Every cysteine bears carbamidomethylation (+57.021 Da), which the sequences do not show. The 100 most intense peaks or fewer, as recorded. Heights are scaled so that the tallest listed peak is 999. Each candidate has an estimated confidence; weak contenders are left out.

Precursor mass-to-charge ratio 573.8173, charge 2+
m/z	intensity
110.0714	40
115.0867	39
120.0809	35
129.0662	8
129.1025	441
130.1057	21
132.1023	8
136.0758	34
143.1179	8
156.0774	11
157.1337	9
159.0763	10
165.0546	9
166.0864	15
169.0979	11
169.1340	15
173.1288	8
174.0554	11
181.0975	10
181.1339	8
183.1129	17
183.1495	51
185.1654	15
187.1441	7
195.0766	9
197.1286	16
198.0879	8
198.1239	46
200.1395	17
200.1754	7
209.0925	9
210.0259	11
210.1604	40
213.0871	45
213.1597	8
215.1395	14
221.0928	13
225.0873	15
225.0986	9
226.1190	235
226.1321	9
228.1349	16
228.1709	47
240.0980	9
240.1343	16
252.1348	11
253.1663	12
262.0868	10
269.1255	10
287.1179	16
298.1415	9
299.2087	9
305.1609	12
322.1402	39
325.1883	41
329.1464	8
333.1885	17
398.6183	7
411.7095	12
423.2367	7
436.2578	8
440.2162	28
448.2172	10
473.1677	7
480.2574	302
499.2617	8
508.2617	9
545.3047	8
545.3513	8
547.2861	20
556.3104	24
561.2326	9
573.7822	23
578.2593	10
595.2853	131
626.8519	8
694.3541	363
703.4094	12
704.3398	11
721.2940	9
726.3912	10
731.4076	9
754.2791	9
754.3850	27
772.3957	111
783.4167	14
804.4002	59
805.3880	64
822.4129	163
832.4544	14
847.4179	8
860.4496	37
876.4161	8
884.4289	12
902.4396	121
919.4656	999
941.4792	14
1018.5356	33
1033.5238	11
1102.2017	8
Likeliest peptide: KVPQVDGTRF (99%)
Molecular formula: C51H83N15O15 | Mass error: +0.6 ppm | Share of listed intensity explained: 65% | Bonds covered: 8 of 9 | From protein: Cytochrome b-c1 complex subunit 1, mitochondrial (ucr-1, P98080) | Observed mass: 1145.620 Da | Residues whose order the peaks leave open: T8-R9
Fragment matches: 120.08 -> imm(F); 159.08 -> internal GT; 166.09 -> y1; 169.13 -> internal VP-CO; 197.13 -> internal VP; 198.12 -> internal PQ-CO; 200.14 -> internal QV-CO; 200.18 -> a2; 210.16 -> b2-H2O; 226.12 -> internal PQ; 228.13 -> internal QV; 228.17 -> b2; 305.16 -> y2-NH3; 325.19 -> b6-H2O 2+; 411.71 -> y7 2+; 423.24 -> y3; 436.26 -> b4-NH3; 440.22 -> internal PQVD; 480.26 -> y4; 578.26 -> y5-NH3; 595.29 -> y5; 694.35 -> y6; 804.40 -> y7-H2O; 805.39 -> y7-NH3; 822.41 -> y7; 902.44 -> y8-NH3; 919.47 -> y8; 1018.54 -> y9

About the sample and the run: The sample was sourced from Caenorhabditis elegans. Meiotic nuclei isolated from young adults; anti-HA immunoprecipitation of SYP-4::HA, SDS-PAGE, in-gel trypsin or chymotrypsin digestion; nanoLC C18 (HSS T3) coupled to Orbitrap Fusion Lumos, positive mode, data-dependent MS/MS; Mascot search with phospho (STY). Experimental condition: strain: syp-4::ha(ie29); gfp::cosa-1(meIs8); genotype: HA-tagged SYP-4, GFP-tagged COSA-1; material: meiotic nuclei from germline; time: young adult (48 hours after L1); medium: peptone-enriched nematode growth medium with E. coli OP50; treatment: bait: anti-HA antibody (SYP-4::HA); extract: anti-HA immunoprecipitation, in-gel digestion. The peptides result from digestion with chymotrypsin.